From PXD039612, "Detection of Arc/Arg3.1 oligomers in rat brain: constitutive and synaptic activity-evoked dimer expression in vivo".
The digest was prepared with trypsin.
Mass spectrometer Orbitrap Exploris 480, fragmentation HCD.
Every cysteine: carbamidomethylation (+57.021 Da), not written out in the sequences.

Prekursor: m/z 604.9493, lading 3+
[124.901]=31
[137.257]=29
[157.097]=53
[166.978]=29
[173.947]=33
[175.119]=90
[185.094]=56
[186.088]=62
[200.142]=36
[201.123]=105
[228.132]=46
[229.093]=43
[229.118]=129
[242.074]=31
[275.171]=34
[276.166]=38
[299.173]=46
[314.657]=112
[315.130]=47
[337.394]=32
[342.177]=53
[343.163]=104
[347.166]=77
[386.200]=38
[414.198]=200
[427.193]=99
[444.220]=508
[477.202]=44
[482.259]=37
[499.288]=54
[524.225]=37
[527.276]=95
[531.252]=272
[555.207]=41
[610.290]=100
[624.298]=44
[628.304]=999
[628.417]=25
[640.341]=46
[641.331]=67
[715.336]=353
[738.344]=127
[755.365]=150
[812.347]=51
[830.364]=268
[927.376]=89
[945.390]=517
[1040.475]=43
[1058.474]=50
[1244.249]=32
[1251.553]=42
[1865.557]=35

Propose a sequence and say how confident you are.
VENALNNLDDSPSPGDR
Posterior probability: 0.99

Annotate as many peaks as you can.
{"628.304": "y6", "945.390": "y9", "444.220": "y4", "715.336": "y7", "531.252": "y5", "830.364": "y8", "414.198": "b4", "755.365": "b7", "229.118": "b2", "738.344": "b7-NH3", "314.657": "y6²⁺", "201.123": "a2", "343.163": "b3", "610.290": "y6-H2O", "427.193": "y4-NH3", "527.276": "b5", "175.119": "y1", "927.376": "y9-H2O", "347.166": "y3", "641.331": "b6", "186.088": "int(NA)", "499.288": "a5", "342.177": "int(LNN)", "812.347": "y8-H2O", "1058.474": "y10", "315.130": "int(ENA)", "228.132": "int(LN)", "299.173": "int(NAL)", "624.298": "b6-NH3", "229.093": "int(NN)", "386.200": "a4"}